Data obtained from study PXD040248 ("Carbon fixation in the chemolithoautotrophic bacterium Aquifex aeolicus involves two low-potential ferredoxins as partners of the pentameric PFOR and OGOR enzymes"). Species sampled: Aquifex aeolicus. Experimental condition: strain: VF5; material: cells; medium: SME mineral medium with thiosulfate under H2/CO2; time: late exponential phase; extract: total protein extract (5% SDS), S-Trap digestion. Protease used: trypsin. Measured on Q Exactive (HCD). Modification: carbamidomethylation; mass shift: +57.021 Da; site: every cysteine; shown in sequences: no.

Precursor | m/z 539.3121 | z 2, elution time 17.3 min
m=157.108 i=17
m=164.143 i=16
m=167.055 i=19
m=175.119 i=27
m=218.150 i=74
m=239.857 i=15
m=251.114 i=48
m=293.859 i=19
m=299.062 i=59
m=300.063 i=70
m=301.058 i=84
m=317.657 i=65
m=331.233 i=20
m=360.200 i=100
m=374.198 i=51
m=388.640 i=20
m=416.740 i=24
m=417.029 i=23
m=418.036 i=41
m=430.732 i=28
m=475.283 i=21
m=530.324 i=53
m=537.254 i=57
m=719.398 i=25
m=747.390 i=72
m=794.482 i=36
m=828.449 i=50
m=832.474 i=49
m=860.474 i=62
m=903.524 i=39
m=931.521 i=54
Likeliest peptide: RHENPLIAK [confident]
Mods: none | Error: +0.5 ppm | Share of listed intensity explained: 35% | Cleavages seen: 4 of 8 | Protein: Fumarate hydratase (Fumarase) (fumB, O67654) | Position in protein: 215-223 | Measured neutral mass: 1076.610 Da | Order taken from the database: R1-N4, A8-K9
Identified fragments: 218.150: y2, 747.390: b6, 317.657: b5++, 860.474: b7, 537.254: b4, 374.198: b6++, 832.474: a7, 719.398: a6, 331.233: y3